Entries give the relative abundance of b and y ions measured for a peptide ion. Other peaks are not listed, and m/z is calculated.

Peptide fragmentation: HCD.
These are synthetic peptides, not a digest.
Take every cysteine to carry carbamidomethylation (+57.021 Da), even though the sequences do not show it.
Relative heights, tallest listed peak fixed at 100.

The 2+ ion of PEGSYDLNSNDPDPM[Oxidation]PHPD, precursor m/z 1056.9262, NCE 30
pic 227.103 / 21 b2
pic 231.098 / 20 y2
pic 284.124 / 22 b3
pic 368.156 / 5 y3
pic 371.156 / 17 b4
pic 465.209 / 37 y4
pic 534.219 / 8 b5
pic 612.245 / 4 y5
pic 649.246 / 38 b6
pic 709.297 / 100 y6
pic 762.330 / 10 b7
pic 824.324 / 2 y7
pic 876.373 / 9 b8
pic 921.377 / 53 y8
pic 941.881 / 3 b17^2
pic 963.405 / 3 b9
pic 1036.404 / 7 y9
pic 1077.448 / 4 b10
pic 1150.447 / 5 y10
pic 1192.475 / 29 b11
pic 1237.479 / 11 y11
pic 1351.522 / 10 y12
pic 1404.555 / 18 b13
pic 1464.606 / 5 y13
pic 1579.633 / 3 y14
pic 1648.643 / 2 b15

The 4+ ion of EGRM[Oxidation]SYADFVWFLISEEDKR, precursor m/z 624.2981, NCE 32
pic 175.119 / 14 y1
pic 187.071 / 5 b2
pic 303.214 / 45 y2
pic 382.183 / 9 y6^2
pic 418.241 / 5 y3
pic 438.725 / 14 y7^2
pic 463.687 / 18 b8^2
pic 495.267 / 23 y8^2
pic 537.221 / 9 b9^2
pic 547.283 / 9 y4
pic 568.801 / 45 y9^2
pic 577.240 / 9 b5
pic 661.841 / 77 y10^2
pic 676.326 / 18 y5
pic 711.375 / 23 y11^2
pic 740.303 / 14 b6
pic 763.358 / 100 y6
pic 784.909 / 9 y12^2
pic 811.340 / 9 b7
pic 842.422 / 18 y13^2
pic 876.442 / 64 y7
pic 877.941 / 14 y14^2
pic 926.367 / 41 b8
pic 989.526 / 55 y8
pic 1073.436 / 18 b9
pic 1136.595 / 32 y9
pic 1172.504 / 14 b10
pic 1322.674 / 14 y10

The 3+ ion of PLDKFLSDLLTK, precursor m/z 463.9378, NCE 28
pic 147.113 / 27 y1
pic 211.144 / 17 b2
pic 237.668 / 1 y4^2
pic 248.160 / 39 y2
pic 301.171 / 11 b5^2
pic 326.171 / 10 b3
pic 338.697 / 4 y6^2
pic 357.713 / 30 b6^2
pic 361.245 / 21 y3
pic 395.239 / 4 y7^2
pic 401.229 / 6 b7^2
pic 454.266 / 15 b4
pic 458.742 / 27 b8^2
pic 468.774 / 2 y8^2
pic 474.329 / 26 y4
pic 515.284 / 24 b9^2
pic 532.821 / 21 y9^2
pic 571.826 / 6 b10^2
pic 589.356 / 33 y5
pic 590.335 / 65 y10^2
pic 601.334 / 15 b5
pic 622.350 / 4 b11^2
pic 646.877 / 91 y11^2
pic 676.388 / 100 y6
pic 714.419 / 7 b6
pic 789.472 / 35 y7
pic 801.451 / 2 b7
pic 916.477 / 10 b8
pic 936.540 / 27 y8
pic 1029.562 / 15 b9
pic 1064.635 / 2 y9
pic 1142.646 / 3 b10

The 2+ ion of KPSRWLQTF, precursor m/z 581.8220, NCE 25
pic 166.086 / 14 y1
pic 226.155 / 7 b2
pic 267.134 / 27 y2
pic 395.193 / 6 y3
pic 448.759 / 43 b7^2
pic 469.288 / 4 b4
pic 499.283 / 62 b8^2
pic 517.775 / 26 y8^2
pic 655.367 / 5 b5
pic 694.356 / 1 y5
pic 768.452 / 22 b6
pic 896.510 / 26 b7
pic 937.489 / 20 y7
pic 997.558 / 3 b8
pic 1034.542 / 100 y8

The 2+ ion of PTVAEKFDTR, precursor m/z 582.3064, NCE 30
pic 175.119 / 4 y1
pic 199.108 / 18 b2
pic 276.167 / 100 y2
pic 298.176 / 9 b3
pic 369.213 / 8 b4
pic 391.194 / 4 y3
pic 433.722 / 7 y7^2
pic 483.256 / 23 y8^2
pic 498.256 / 8 b5
pic 533.780 / 20 y9^2
pic 538.262 / 12 y4
pic 626.351 / 4 b6
pic 666.357 / 18 y5
pic 773.419 / 3 b7
pic 795.400 / 20 y6
pic 866.437 / 47 y7
pic 888.446 / 45 b8
pic 965.505 / 30 y8
pic 1066.553 / 16 y9

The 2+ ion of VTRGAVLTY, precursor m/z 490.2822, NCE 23
pic 182.081 / 68 y1
pic 283.129 / 73 y2
pic 349.221 / 5 b7^2
pic 357.224 / 1 b3
pic 396.213 / 6 y3
pic 399.745 / 22 b8^2
pic 485.283 / 4 b5
pic 584.352 / 26 b6
pic 697.436 / 100 b7
pic 779.441 / 2 y7
pic 798.483 / 81 b8
pic 880.489 / 1 y8

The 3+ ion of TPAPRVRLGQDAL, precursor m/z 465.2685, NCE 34
pic 132.102 / 19 y1
pic 199.108 / 3 b2
pic 203.139 / 3 y2
pic 270.145 / 1 b3
pic 474.791 / 1 b9^2
pic 538.820 / 6 b10^2
pic 562.830 / 8 y10^2
pic 596.333 / 100 b11^2
pic 598.349 / 15 y11^2
pic 631.852 / 11 b12^2
pic 646.875 / 36 y12^2

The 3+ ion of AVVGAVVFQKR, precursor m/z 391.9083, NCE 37
pic 171.113 / 35 b2
pic 175.119 / 83 y1
pic 270.181 / 10 b3
pic 289.674 / 8 y4^2
pic 303.214 / 9 y2
pic 327.203 / 16 b4
pic 339.208 / 10 y5^2
pic 388.742 / 6 y6^2
pic 398.240 / 3 b5
pic 424.261 / 3 y7^2
pic 431.272 / 24 y3
pic 452.772 / 4 y8^2
pic 578.341 / 97 y4
pic 677.409 / 100 y5
pic 776.478 / 28 y6
pic 847.515 / 10 y7
pic 904.536 / 37 y8

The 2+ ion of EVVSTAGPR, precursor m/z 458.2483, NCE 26
pic 175.119 / 3 y1
pic 229.118 / 35 b2
pic 251.143 / 2 y5^2
pic 272.172 / 4 y2
pic 294.659 / 5 y6^2
pic 328.187 / 7 b3
pic 329.193 / 29 y3
pic 344.193 / 4 y7^2
pic 400.230 / 35 y4
pic 415.219 / 1 b4
pic 501.278 / 34 y5
pic 588.310 / 100 y6
pic 687.378 / 75 y7

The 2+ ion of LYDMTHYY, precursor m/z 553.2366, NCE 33
pic 182.081 / 27 y1
pic 277.155 / 22 b2
pic 345.145 / 17 y2
pic 392.182 / 16 b3
pic 482.203 / 64 y3
pic 496.695 / 2 y7^2
pic 583.251 / 26 y4
pic 714.292 / 20 y5
pic 829.319 / 100 y6
pic 992.382 / 50 y7

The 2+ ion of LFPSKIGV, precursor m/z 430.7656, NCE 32
pic 118.086 / 7 y1
pic 175.108 / 5 y2
pic 261.160 / 15 b2
pic 288.192 / 4 y3
pic 300.689 / 100 y6^2
pic 374.224 / 3 y7^2
pic 416.287 / 17 y4
pic 503.319 / 43 y5
pic 573.340 / 2 b5
pic 600.372 / 91 y6
pic 747.440 / 2 y7

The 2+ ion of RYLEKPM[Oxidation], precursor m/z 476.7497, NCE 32
pic 166.053 / 10 y1
pic 263.106 / 74 y2
pic 320.172 / 3 b2
pic 391.201 / 5 y3
pic 394.227 / 18 b6^2
pic 433.256 / 6 b3
pic 520.244 / 1 y4
pic 562.298 / 29 b4
pic 633.328 / 2 y5
pic 690.393 / 100 b5
pic 796.391 / 3 y6

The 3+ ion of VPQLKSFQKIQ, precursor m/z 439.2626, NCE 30
pic 147.076 / 83 y1
pic 197.128 / 13 b2
pic 260.160 / 27 y2
pic 332.195 / 7 y5^2
pic 388.255 / 27 y3
pic 439.758 / 20 y7^2
pic 496.300 / 33 y8^2
pic 516.314 / 23 y4
pic 560.330 / 43 y9^2
pic 608.856 / 100 y10^2
pic 663.382 / 10 y5
pic 750.414 / 23 y6
pic 878.509 / 17 y7
pic 991.594 / 13 y8